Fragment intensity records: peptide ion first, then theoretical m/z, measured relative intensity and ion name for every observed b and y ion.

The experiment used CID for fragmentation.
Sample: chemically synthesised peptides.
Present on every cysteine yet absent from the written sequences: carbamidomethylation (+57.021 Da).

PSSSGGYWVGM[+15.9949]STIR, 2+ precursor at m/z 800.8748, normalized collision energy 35
272.124 ... 29 (b3)
288.203 ... 15 (y2)
359.156 ... 39 (b4)
389.251 ... 25 (y3)
390.208 ... 13 (y7++)
416.178 ... 9 (b5)
473.199 ... 9 (b6)
476.283 ... 108 (y4)
483.247 ... 4 (y8++)
564.779 ... 11 (y9++)
593.290 ... 19 (y10++)
621.800 ... 7 (y11++)
623.318 ... 57 (y5)
636.262 ... 115 (b7)
665.316 ... 29 (y12++)
680.340 ... 999 (y6)
708.832 ... 95 (y13++)
752.348 ... 69 (y14++)
779.408 ... 495 (y7)
822.342 ... 103 (b8)
921.410 ... 318 (b9)
965.487 ... 704 (y8)
978.432 ... 30 (b10)
1125.467 ... 38 (b11)
1128.551 ... 198 (y9)
1185.572 ... 145 (y10)
1212.499 ... 24 (b12)
1242.594 ... 195 (y11)
1313.547 ... 15 (b13)
1329.626 ... 114 (y12)
1416.658 ... 86 (y13)
1426.631 ... 41 (b14)
1503.690 ... 37 (y14)

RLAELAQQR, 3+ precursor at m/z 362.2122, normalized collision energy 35
152.092 ... 5 (y2++)
171.118 ... 4 (b3++)
175.119 ... 39 (y1)
216.122 ... 115 (y3++)
235.640 ... 22 (b4++)
251.640 ... 218 (y4++)
270.192 ... 10 (b2)
292.182 ... 185 (b5++)
303.178 ... 173 (y2)
308.182 ... 111 (y5++)
327.700 ... 999 (b6++)
341.230 ... 39 (b3)
391.730 ... 171 (b7++)
408.222 ... 5 (y7++)
431.236 ... 924 (y3)
455.759 ... 39 (b8++)
464.764 ... 4 (y8++)
470.272 ... 377 (b4)
502.273 ... 309 (y4)
583.356 ... 479 (b5)
615.357 ... 22 (y5)
654.393 ... 89 (b6)
744.400 ... 1 (y6)
782.452 ... 4 (b7)

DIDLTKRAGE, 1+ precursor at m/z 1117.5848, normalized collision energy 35
344.145 ... 7 (b3)
432.220 ... 36 (y4)
457.229 ... 9 (b4)
558.277 ... 18 (b5)
560.315 ... 25 (y5)
661.363 ... 34 (y6)
686.372 ... 3 (b6)
774.447 ... 999 (y7)
842.473 ... 73 (b7)
889.474 ... 46 (y8)
913.510 ... 25 (b8)
970.532 ... 71 (b9)
1002.558 ... 709 (y9)

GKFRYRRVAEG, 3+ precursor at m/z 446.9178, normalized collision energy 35
167.100 ... 4 (b3++)
186.124 ... 262 (b2)
205.082 ... 69 (y2)
245.150 ... 43 (b4++)
266.148 ... 3 (y5++)
276.119 ... 43 (y3)
326.682 ... 23 (b5++)
333.192 ... 74 (b3)
344.198 ... 64 (y6++)
375.187 ... 50 (y4)
404.732 ... 315 (b6++)
425.730 ... 869 (y7++)
482.783 ... 481 (b7++)
489.293 ... 122 (b4)
503.781 ... 158 (y8++)
531.289 ... 999 (y5)
567.836 ... 167 (b9++)
577.315 ... 664 (y9++)
687.390 ... 12 (y6)
808.458 ... 31 (b6)
850.453 ... 4 (y7)

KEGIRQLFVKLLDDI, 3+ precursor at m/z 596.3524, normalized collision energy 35
247.129 ... 61 (y2)
258.145 ... 7 (b2)
292.679 ... 24 (b5++)
315.166 ... 6 (b3)
358.713 ... 4 (y6++)
362.156 ... 27 (y3)
408.247 ... 98 (y7++)
413.251 ... 37 (b7++)
428.250 ... 20 (b4)
475.240 ... 73 (y4)
486.785 ... 52 (b8++)
536.319 ... 102 (b9++)
538.324 ... 68 (y9++)
584.352 ... 109 (b5)
588.324 ... 213 (y5)
600.367 ... 7 (b10++)
602.353 ... 5 (y10++)
656.909 ... 67 (b11++)
680.403 ... 27 (y11++)
712.410 ... 12 (b6)
713.451 ... 191 (b12++)
716.419 ... 72 (y6)
765.456 ... 426 (y13++)
770.964 ... 129 (b13++)
815.487 ... 90 (y7)
825.494 ... 16 (b7)
828.478 ... 296 (b14++)
829.977 ... 999 (y14++)
962.556 ... 64 (y8)
972.562 ... 32 (b8)
1071.631 ... 56 (b9)
1075.640 ... 5 (y9)

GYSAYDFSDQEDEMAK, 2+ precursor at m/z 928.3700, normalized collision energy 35
308.124 ... 32 (b3)
349.190 ... 83 (y3)
379.161 ... 57 (b4)
478.233 ... 109 (y4)
483.198 ... 43 (y8++)
542.225 ... 147 (b5)
593.260 ... 250 (y5)
600.248 ... 44 (y10++)
657.251 ... 132 (b6)
722.303 ... 241 (y6)
739.293 ... 203 (y12++)
774.812 ... 149 (y13++)
804.320 ... 464 (b7)
818.328 ... 347 (y14++)
850.361 ... 226 (y7)
891.352 ... 185 (b8)
899.859 ... 63 (y15++)
965.388 ... 447 (y8)
1006.379 ... 83 (b9)
1052.420 ... 999 (y9)
1134.438 ... 99 (b10)
1199.489 ... 610 (y10)
1263.480 ... 92 (b11)
1314.515 ... 835 (y11)
1378.507 ... 80 (b12)
1477.579 ... 354 (y12)
1507.550 ... 87 (b13)
1548.616 ... 69 (y13)
1635.648 ... 32 (y14)
1638.590 ... 98 (b14)
1709.627 ... 103 (b15)

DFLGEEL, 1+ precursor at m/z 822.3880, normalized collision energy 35
261.145 ... 21 (y2)
263.103 ... 33 (b2)
376.187 ... 87 (b3)
390.187 ... 22 (y3)
433.208 ... 46 (b4)
447.209 ... 94 (y4)
560.293 ... 342 (y5)
562.251 ... 460 (b5)
691.293 ... 999 (b6)
707.361 ... 21 (y6)

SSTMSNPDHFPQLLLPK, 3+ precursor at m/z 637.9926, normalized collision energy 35
244.166 ... 37 (y2)
276.119 ... 19 (b3)
292.213 ... 2 (y5++)
356.242 ... 3 (y6++)
357.250 ... 23 (y3)
404.768 ... 53 (y7++)
407.159 ... 21 (b4)
470.334 ... 20 (y4)
478.302 ... 41 (y8++)
494.192 ... 20 (b5)
546.832 ... 62 (y9++)
552.724 ... 34 (b10++)
583.418 ... 102 (y5)
601.251 ... 11 (b11++)
604.345 ... 34 (y10++)
608.234 ... 41 (b6)
652.872 ... 400 (y11++)
665.280 ... 12 (b12++)
705.287 ... 7 (b7)
709.893 ... 120 (y12++)
711.476 ... 20 (y6)
721.822 ... 18 (b13++)
753.409 ... 893 (y13++)
808.529 ... 97 (y7)
818.929 ... 667 (y14++)
820.314 ... 147 (b8)
834.906 ... 51 (b15++)
869.453 ... 999 (y15++)
883.433 ... 40 (b16++)
912.969 ... 13 (y16++)
955.598 ... 16 (y8)
957.373 ... 10 (b9)
1092.656 ... 3 (y9)
1104.442 ... 11 (b10)
1207.683 ... 1 (y10)
1304.736 ... 1 (y11)
1329.553 ... 1 (b12)
1418.779 ... 1 (y12)
1505.811 ... 1 (y13)

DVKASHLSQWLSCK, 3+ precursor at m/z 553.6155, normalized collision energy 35
172.102 ... 1 (b3++)
197.591 ... 4 (y3++)
215.103 ... 94 (b2)
251.137 ... 11 (b5++)
254.133 ... 8 (y4++)
307.143 ... 54 (y2)
319.666 ... 163 (b6++)
343.198 ... 14 (b3)
347.173 ... 32 (y5++)
376.208 ... 116 (b7++)
394.175 ... 271 (y3)
411.202 ... 92 (y6++)
414.235 ... 36 (b4)
419.725 ... 169 (b8++)
454.718 ... 21 (y7++)
483.754 ... 121 (b9++)
501.267 ... 38 (b5)
507.260 ... 273 (y4)
511.260 ... 116 (y8++)
576.793 ... 99 (b10++)
579.790 ... 68 (y9++)
623.306 ... 91 (y10++)
633.336 ... 119 (b11++)
638.326 ... 358 (b6)
658.824 ... 572 (y11++)
676.852 ... 70 (b12++)
693.339 ... 391 (y5)
722.872 ... 999 (y12++)
751.410 ... 47 (b7)
756.867 ... 50 (b13++)
772.406 ... 21 (y13++)
821.397 ... 184 (y6)
838.442 ... 28 (b8)
908.429 ... 385 (y7)
966.500 ... 19 (b9)
1021.514 ... 60 (y8)
1152.580 ... 3 (b10)
1158.572 ... 1 (y9)
1245.604 ... 1 (y10)
1265.664 ... 2 (b11)
1316.642 ... 1 (y11)
1352.696 ... 1 (b12)

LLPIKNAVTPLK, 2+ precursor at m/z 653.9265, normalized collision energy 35
227.175 ... 10 (b2)
260.197 ... 3 (y2)
324.228 ... 5 (b3)
340.229 ... 4 (b6++)
357.250 ... 43 (y3)
425.281 ... 1 (b8++)
435.774 ... 35 (y8++)
437.312 ... 4 (b4)
458.297 ... 35 (y4)
492.316 ... 10 (y9++)
524.332 ... 7 (b10++)
540.842 ... 999 (y10++)
557.366 ... 11 (y5)
565.407 ... 2 (b5)
580.874 ... 3 (b11++)
597.384 ... 39 (y11++)
628.403 ... 17 (y6)
679.450 ... 3 (b6)
742.446 ... 81 (y7)
750.487 ... 4 (b7)
849.556 ... 17 (b8)
870.541 ... 70 (y8)
950.603 ... 26 (b9)
983.625 ... 14 (y9)
1047.656 ... 1 (b10)
1080.678 ... 108 (y10)
1160.740 ... 8 (b11)
1193.762 ... 1 (y11)

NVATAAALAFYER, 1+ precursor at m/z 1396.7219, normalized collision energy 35
457.241 ... 57 (b5)
467.225 ... 205 (y3)
528.278 ... 259 (b6)
599.315 ... 387 (b7)
614.293 ... 375 (y4)
685.330 ... 648 (y5)
712.399 ... 500 (b8)
783.436 ... 821 (b9)
798.414 ... 545 (y6)
869.452 ... 702 (y7)
930.504 ... 501 (b10)
940.489 ... 771 (y8)
1011.526 ... 999 (y9)
1093.568 ... 279 (b11)
1112.573 ... 563 (y10)
1183.611 ... 520 (y11)
1222.610 ... 296 (b12)
1282.679 ... 541 (y12)